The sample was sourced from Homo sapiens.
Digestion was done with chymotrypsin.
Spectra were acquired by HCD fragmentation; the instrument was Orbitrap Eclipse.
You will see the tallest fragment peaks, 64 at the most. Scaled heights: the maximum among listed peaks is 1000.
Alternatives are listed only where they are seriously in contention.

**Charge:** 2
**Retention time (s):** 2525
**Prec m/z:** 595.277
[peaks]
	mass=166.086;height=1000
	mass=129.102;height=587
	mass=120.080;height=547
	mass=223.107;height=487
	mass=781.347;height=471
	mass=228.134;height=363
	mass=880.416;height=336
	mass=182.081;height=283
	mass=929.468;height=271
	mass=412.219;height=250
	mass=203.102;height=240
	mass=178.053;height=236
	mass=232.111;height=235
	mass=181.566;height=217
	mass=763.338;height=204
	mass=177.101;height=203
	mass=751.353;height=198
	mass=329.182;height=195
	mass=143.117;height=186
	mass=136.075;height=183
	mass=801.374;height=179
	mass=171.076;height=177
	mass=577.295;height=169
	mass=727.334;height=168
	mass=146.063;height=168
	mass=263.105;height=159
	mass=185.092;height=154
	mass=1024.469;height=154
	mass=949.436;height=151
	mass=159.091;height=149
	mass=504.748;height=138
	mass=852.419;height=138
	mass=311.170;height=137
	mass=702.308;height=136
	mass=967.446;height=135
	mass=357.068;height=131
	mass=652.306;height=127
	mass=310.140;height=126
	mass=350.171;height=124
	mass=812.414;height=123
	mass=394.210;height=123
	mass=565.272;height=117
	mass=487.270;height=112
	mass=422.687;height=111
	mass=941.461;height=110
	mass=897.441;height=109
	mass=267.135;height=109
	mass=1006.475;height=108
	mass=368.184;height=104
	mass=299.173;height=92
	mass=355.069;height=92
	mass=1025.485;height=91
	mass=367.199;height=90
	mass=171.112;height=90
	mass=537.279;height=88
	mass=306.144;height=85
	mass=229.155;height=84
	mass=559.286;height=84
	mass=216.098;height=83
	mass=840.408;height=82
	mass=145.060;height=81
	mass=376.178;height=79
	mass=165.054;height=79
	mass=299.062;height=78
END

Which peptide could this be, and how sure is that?
GLQEHSEVSGF - 0.99

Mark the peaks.
166.09,y1
120.08,immonium F
223.11,y2
781.35,b7
880.42,b8
763.34,b7-H2O
143.12,a2
1024.47,b10
949.44,b9-H2O
852.42,a8
967.45,b9
652.31,b6
310.14,y3
565.27,b5
299.17,b3
171.11,b2
537.28,a5

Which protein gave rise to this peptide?
Iron-sulfur cluster assembly factor IBA57, mitochondrial (IBA57, Q5T440), residues 114 to 124.